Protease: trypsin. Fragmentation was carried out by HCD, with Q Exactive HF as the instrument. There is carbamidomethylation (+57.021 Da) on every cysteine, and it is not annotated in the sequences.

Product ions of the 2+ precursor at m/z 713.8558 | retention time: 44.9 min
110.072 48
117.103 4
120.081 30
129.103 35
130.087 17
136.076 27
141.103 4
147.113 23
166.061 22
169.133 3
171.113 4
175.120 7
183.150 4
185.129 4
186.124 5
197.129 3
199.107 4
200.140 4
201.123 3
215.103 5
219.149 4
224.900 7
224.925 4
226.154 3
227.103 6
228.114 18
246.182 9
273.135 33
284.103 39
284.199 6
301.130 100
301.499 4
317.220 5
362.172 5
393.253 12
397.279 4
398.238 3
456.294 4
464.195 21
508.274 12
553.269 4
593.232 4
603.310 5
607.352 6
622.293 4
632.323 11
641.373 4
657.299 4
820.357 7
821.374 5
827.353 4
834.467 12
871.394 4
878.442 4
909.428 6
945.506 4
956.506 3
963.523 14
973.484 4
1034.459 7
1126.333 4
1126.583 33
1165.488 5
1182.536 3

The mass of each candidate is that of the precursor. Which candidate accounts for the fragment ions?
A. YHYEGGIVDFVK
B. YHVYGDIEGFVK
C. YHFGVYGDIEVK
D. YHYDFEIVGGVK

Pick A, YHYEGGIVDFVK.

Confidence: confident
Peak assignments: 301.130 = b2, 110.072 = imm H, 129.103 = y1-H2O, 1126.583 = y10, 273.135 = a2, 120.081 = imm F, 136.076 = imm Y, 147.113 = y1, 464.195 = b3, 130.087 = y1-NH3, 963.523 = y9, 834.467 = y8, 508.274 = y4, 393.253 = y3, 632.323 = y11^2, 246.182 = y2, 1034.459 = b9, 820.357 = b7, 607.352 = y5, 362.172 = VDF internal, 215.103 = VD internal, 945.506 = y9-H2O, 593.232 = b4, 171.113 = GI internal